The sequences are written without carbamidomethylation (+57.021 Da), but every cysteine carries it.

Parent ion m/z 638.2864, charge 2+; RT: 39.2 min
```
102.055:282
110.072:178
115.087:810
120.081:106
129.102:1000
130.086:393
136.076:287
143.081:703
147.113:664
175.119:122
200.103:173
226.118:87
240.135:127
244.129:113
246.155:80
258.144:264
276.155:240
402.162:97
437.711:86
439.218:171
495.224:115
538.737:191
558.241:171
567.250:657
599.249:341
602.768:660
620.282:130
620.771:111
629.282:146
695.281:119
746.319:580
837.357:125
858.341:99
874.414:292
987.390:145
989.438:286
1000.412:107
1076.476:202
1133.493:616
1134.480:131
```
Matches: {"AAGSDKFCYEK": "99%"}
Molecular formula: C55H82N14O19S
Monoisotopic mass: 1274.5601 Da
Precursor mass error: -1.5 ppm
Intensity explained: 88%
Cleavages seen: 10 of 10
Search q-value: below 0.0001
Precursor neutral mass: 1274.558 Da
Residues the ladder does not order: none
Assigned peaks: y1-H2O at 129.102, a2 at 115.087, b2 at 143.081, y1 at 147.113, y10^2+ at 602.768, y9^2+ at 567.250, y9 at 1133.493, y5 at 746.319, y1-NH3 at 130.086, y4 at 599.249, y6 at 874.414, imm Y at 136.076, y7 at 989.438, imm E at 102.055, y2-H2O at 258.144, y2 at 276.155, y8 at 1076.476, y8^2+ at 538.737, b3 at 200.103, y9-H2O^2+ at 558.241, y3 at 439.218, precursor-H2O^2+ at 629.282, b8 at 837.357, y7^2+ at 495.224, int DK at 244.129, b9 at 1000.412, imm F at 120.081, b5 at 402.162, y6^2+ at 437.711

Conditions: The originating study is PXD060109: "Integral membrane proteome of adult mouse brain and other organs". This one is from Mus musculus. Enzymatic digestion was performed using trypsin.